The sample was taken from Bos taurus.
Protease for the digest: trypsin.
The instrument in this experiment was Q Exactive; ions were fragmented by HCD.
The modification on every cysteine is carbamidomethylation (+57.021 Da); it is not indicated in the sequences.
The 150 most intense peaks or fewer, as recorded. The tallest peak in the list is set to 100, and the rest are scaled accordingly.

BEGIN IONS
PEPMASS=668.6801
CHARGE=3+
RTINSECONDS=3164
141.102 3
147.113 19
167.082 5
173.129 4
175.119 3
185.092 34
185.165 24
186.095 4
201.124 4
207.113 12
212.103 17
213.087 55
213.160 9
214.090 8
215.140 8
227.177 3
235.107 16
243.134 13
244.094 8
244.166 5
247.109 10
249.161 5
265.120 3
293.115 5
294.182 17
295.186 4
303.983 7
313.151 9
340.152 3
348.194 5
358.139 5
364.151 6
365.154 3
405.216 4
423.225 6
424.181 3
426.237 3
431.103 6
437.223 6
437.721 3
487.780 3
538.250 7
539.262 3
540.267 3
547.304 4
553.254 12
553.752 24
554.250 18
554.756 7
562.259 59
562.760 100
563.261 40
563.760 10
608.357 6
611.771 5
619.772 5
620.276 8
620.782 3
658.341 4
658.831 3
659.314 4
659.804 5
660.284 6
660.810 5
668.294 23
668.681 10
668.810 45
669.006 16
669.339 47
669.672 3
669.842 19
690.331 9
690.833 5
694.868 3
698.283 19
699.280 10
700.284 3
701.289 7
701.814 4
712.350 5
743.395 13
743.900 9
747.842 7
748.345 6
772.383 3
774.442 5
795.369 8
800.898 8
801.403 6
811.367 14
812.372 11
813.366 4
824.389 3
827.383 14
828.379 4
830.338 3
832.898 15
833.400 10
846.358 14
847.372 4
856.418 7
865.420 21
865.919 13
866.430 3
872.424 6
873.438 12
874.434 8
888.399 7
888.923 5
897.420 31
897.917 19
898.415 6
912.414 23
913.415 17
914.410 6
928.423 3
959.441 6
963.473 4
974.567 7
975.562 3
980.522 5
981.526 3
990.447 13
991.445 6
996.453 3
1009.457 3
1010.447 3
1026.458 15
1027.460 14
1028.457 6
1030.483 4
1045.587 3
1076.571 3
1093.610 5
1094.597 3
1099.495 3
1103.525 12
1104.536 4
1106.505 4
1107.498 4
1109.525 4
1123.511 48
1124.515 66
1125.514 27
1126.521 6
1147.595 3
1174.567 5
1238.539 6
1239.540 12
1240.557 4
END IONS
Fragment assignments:
147.113,y1 +K
774.442,y6
974.567,y8 +SL
487.780,y8²⁺
1045.587,y9 +A
846.358,b8
959.441,b9 +I
1030.483,b10 +A
865.420,b16²⁺
212.103,b3-H2O
1099.495,b11-H2O
856.418,b16-H2O²⁺
668.681,precursor³⁺
865.919,b16²⁺ M+1
Match: AASERDTDIASLQEELKK (confidence 0.90)
Molecular formula: C83H142N24O33
Error: +0.7 ppm
Explained intensity: 8%
Bonds covered: 6 of 17
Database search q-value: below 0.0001
Precursor neutral mass: 2003.018 Da
Probably mixed in: YALYDATYETK, 2+, precursor 669.31. Ions: b2 235.107, b3 348.194, y4 540.267, y6 712.350, y7 827.383, y8 990.447, y9 1103.525, y10 1174.567